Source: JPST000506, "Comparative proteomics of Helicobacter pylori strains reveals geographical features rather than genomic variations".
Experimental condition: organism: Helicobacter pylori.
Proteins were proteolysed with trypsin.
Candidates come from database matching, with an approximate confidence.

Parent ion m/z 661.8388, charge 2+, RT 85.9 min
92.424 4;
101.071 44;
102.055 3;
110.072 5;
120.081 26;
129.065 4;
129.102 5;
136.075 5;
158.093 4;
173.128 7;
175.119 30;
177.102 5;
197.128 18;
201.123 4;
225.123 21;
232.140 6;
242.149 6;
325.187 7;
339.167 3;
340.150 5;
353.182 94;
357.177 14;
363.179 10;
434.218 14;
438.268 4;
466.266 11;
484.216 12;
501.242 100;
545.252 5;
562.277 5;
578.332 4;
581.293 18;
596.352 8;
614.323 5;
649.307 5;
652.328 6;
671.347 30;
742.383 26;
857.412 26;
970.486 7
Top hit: [Gln->pyro-Glu]-QIQLDAGIPNDR
How sure: 99%
PTMs: cyclisation to pyroglutamate on the N-terminus
Elemental formula: C56H91N17O20
Calculated mass: 1321.6626 Da
Cleavages seen: 8 of 11
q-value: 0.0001
Measured neutral mass: 1321.663 Da
Labelled peaks:
175.12  y1
501.24  y4
614.32  y5
671.35  y6
742.38  y7
857.41  y8
970.49  y9
225.12  b2
353.18  b3
466.27  b4
581.29  b5
652.33  b6
158.09  y1-NH3
484.22  y4-NH3
363.18  y7-NH3 2+
197.13  a2
325.19  a3
438.27  a4
129.07  int AG
242.15  int IQ
357.18  int QLD
101.07  Q immonium